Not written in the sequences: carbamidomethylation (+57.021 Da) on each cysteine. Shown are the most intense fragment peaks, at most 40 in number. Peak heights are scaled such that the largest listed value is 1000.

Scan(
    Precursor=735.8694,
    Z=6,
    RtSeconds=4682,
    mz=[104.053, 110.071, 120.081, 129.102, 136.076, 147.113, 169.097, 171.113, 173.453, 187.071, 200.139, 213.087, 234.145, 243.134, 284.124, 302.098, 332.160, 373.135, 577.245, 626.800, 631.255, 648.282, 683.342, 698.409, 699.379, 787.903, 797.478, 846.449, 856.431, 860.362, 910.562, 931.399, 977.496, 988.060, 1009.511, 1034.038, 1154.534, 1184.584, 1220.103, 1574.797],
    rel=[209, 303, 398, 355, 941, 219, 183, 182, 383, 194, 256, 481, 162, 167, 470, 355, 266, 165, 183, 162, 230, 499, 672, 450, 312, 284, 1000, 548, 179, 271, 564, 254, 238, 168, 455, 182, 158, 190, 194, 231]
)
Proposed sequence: VKVELEVLPAYMNAPDAMADDAIEIHPGTPNVYFTNHISK
Reliability: 0.90
Close rivals: none in contention
Modified residues: none | Chemical formula: C198H305N49O61S2 | Monoisotopic mass: 4409.1712 Da | Precursor mass error: +0.4 ppm | Taxon: Sulfurospirillum multivorans | Neutral mass: 4409.173 Da | Order not shown by the fragments: V1-E6, P9-M18, D20-A22, E24-I25, P27-V32, T35-I38
What each peak is:
ion	m/z
b(7)	797.478
imm Y	136.076
b(8)	910.562
y(7)	846.449
PAYMNA internal	648.282
PD internal	213.087
APD internal	284.124
y(8)	1009.511
b(6)	698.409
imm F	120.081
y(1)-H2O	129.102
ADD internal	302.098
y(6)	699.379
imm H	110.071
y(14)^2	787.903
PAY internal	332.160
y(17)^2	977.496
y(14)	1574.797
y(1)	147.113
imm M	104.053
DA internal	187.071
y(22)^2	1220.103
y(21)^2	1184.584
PAYMN internal	577.245
PA internal	169.097
y(18)^2	1034.038
y(15)^2	856.431
EL internal	243.134
ADDA internal	373.135
y(2)	234.145

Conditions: The study covers Sulfurospirillum multivorans and Sulfurospirillum cavolei NBRC 109482. Experimental condition: material: cells; extract: crude extract, short SDS gel cleanup. Protease for the digest: trypsin. Spectra were acquired by HCD fragmentation; the instrument was Orbitrap Fusion.